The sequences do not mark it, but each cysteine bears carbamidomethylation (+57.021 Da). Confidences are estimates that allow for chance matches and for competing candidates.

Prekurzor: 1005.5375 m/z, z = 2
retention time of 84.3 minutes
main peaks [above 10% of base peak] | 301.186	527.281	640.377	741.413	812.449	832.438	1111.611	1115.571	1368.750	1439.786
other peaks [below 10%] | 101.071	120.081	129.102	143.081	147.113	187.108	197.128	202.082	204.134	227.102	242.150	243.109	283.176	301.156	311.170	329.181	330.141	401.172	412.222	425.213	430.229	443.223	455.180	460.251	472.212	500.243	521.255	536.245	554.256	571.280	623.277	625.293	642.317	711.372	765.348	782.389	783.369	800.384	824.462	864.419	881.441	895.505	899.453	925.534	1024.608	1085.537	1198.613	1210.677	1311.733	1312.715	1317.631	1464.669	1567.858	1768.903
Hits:
1. AAVSNQAGTVWLATIPEPGK (almost certain)
Chemical formula: C90H144N24O28
Calculated mass: 2009.0582 Da
Precursor error: +1.1 ppm
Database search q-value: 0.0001
Observed mass: 2009.060 Da
Ion assignments:
y5	527.28
y3	301.19
y10	1111.61
y13	1368.75
y16-H2O²⁺	832.44
y8	812.45
y14	1439.79
y7	741.41
b6-NH3	554.26
b3	242.15
y9	925.53
b6	571.28
y11	1210.68
b10-H2O	881.44
b7	642.32
b7-NH3	625.29
internal-SNQ	330.14
b5	443.22
b2	143.08
y1	147.11
b4	329.18
b5-H2O	425.21
y12	1311.73
b10	899.45
y3-H2O	283.18
y1-H2O	129.10
internal-PE	227.10
internal-NQ	243.11
internal-SN	202.08
y4	430.23
b9	800.38
y15	1567.86
b11	1085.54
y2-NH3	187.11
b12	1198.61
y2	204.13
y4-H2O	412.22
Imm-Q	101.07
b9-NH3	783.37
b4-H2O	311.17
Probably co-isolated: GDIDFM[Oxidation]SDPWPTISESAK, 2+, precursor 1006.45. Ions: y5 521.26, y10 1115.57, y12 1317.63, y13 1464.67

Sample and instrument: Sample from Marchantia polymorpha. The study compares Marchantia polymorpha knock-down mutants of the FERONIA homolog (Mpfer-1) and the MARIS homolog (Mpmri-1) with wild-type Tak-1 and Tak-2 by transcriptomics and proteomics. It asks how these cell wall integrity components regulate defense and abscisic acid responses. The sample: run type: fraction series; material: thallus with rhizoids; pooled conditions: Tak-1, Tak-2, Mpfer-1, Mpmri-1; extract: strong cation exchange fractionation; fraction: SCX fraction 5. Digestion: trypsin. Which instrument and fragmentation? Q Exactive Plus and HCD.